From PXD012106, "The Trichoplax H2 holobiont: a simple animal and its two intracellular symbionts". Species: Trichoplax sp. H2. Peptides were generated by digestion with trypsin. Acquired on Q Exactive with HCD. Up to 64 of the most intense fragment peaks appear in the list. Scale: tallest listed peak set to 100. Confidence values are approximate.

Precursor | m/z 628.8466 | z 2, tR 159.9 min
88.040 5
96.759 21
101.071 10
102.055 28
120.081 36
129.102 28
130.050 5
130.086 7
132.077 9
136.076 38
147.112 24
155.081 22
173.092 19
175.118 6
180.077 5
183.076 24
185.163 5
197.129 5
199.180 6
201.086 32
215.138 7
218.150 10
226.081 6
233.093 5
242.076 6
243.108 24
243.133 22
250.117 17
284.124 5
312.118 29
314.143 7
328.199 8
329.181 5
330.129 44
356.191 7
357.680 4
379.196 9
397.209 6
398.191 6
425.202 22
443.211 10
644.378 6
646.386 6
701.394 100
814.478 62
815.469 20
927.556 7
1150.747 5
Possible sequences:
1. EAELLGANLQAK (99%)
Mods: none
Elemental formula: C54H93N15O19
Precursor error: +1.1 ppm
Explained intensity: 67%
From protein: Peptidase M16 N-terminal domain-containing protein (TRIADDRAFT_53663, B3RPU3)
Observed mass: 1255.679 Da
Order not shown by the fragments: E1-A2, A7-Q10
Fragment annotation: 101.071 is Q immonium | 102.055 is a1 | 129.102 is y1-H2O | 130.086 is y1-NH3 | 147.112 is y1 | 173.092 is a2 | 183.076 is b2-H2O | 201.086 is b2 | 215.138 is EL-CO internal | 218.150 is y2 | 243.108 is GAN internal | 243.133 is EL internal | 312.118 is b3-H2O | 328.199 is y3-H2O | 329.181 is y3-NH3 | 330.129 is b3 | 356.191 is NLQ internal | 425.202 is b4-H2O | 443.211 is b4 | 644.378 is y6 | 701.394 is y7 | 814.478 is y8 | 927.556 is y9